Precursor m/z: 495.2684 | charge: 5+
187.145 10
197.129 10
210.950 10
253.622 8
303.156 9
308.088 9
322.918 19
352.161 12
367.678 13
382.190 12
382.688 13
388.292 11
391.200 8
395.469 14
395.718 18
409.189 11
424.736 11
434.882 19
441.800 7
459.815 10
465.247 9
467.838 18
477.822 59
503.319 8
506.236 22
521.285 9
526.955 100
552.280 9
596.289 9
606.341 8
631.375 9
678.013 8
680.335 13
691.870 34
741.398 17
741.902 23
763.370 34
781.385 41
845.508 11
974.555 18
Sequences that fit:
* VDHLSQTLPVGDHVETLQDLKK, probability 0.99
Mods: none
Chemical formula: C108H178N30O36
Mass error: +1.5 ppm
Bond coverage: 13 of 21
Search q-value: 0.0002
From protein: Hemelipoglycoprotein, putative (IscW_ISCW021709, B7Q406)
Taxon: Ixodes scapularis
Neutral mass: 2471.306 Da
Stretches of unproven order: V1-H3, G11-V14, T16-L17, L20-K22
Fragment assignments:
388.292,y3
503.319,y4
631.375,y5
845.508,y7
974.555,y8
691.870,y12++
741.398,y13++
526.955,y14+++
352.161,b3
465.247,b4
552.280,b5
680.335,b6
781.385,b7
391.200,b7++
763.370,b7-H2O
382.190,b7-H2O++
382.688,b7-NH3++
197.129,int PV
506.236,int PVGDH
741.902,y13++ isotope

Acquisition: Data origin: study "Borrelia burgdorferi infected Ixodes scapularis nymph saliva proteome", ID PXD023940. Sample conditions: organism: Ixodes scapularis; material: saliva. The digest was prepared with trypsin. MS used: Q Exactive.